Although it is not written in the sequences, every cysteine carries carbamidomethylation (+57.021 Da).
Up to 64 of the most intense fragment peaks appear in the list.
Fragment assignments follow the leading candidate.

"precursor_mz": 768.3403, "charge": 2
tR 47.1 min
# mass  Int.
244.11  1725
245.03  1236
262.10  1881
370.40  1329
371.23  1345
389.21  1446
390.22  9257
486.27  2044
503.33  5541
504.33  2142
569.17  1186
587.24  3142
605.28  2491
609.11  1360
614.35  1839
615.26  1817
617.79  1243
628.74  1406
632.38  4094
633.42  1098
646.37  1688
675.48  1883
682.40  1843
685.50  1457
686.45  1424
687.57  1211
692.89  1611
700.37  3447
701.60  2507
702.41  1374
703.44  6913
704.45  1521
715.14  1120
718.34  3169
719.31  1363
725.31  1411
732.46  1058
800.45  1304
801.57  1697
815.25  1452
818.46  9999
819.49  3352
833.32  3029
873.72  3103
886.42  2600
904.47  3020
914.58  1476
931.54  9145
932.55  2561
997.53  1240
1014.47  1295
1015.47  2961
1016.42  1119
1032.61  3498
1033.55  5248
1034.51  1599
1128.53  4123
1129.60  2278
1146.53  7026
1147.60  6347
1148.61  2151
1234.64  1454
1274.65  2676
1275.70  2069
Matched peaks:
262.10 → y2 +QD
390.22 → y3 +K
503.33 → y4 +I
632.38 → y5 +E
703.44 → y6 +A
818.46 → y7 +D
931.54 → y8 +I
1032.61 → y9 +T
1147.60 → y10 +N[Deamidated]
1234.64 → y11 +S
617.79 → y11^2+
675.48 → y12^2+ +D
389.21 → b4
605.28 → b6 +N[Deamidated]T
718.34 → b7 +I
833.32 → b8 +D
904.47 → b9 +A
1033.55 → b10 +E
1146.53 → b11 +I
1274.65 → b12 +K
244.11 → y2-H2O
614.35 → y5-H2O
800.45 → y7-H2O
371.23 → b4-H2O
587.24 → b6-H2O
700.37 → b7-H2O
886.42 → b9-H2O
1015.47 → b10-H2O
1128.53 → b11-H2O
486.27 → b5-H2O or y4-NH3
633.42 → y5 isotope
704.45 → y6 isotope
719.31 → b7 isotope
819.49 → y7 isotope
932.55 → y8 isotope
1034.51 → b10 isotope
1129.60 → b11-H2O isotope
1148.61 → y10 isotope
1275.70 → b12 isotope
Candidate: ADDSN[Deamidated]TIDAEIKQD
Conf.: confident
Other contenders: none found
Formula: C61H98N16O30 | Error: +1.7 ppm | Intensity explained: 77% | Backbone bonds with an ion: 11 of 13 | From protein: Chaperone protein DnaK (dnaK, Q49539) | Taxon: Mesomycoplasma hyopneumoniae | Order taken from the database: A1-D2, Q13-D14

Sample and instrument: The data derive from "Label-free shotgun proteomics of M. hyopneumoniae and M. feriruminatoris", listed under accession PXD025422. Organisms in this study: Mesomycoplasma hyopneumoniae 232 and Mycoplasma feriruminatoris. Conditions of this sample: strain: 232; material: cells; medium: Hayflick medium without glucose with 0.5% sodium pyruvate; time: 48 h growth. The digestion used trypsin. The measurements used LTQ Orbitrap Velos as the mass spectrometer and CID for fragmentation. The fragment scans are low resolution (about ±0.5 m/z).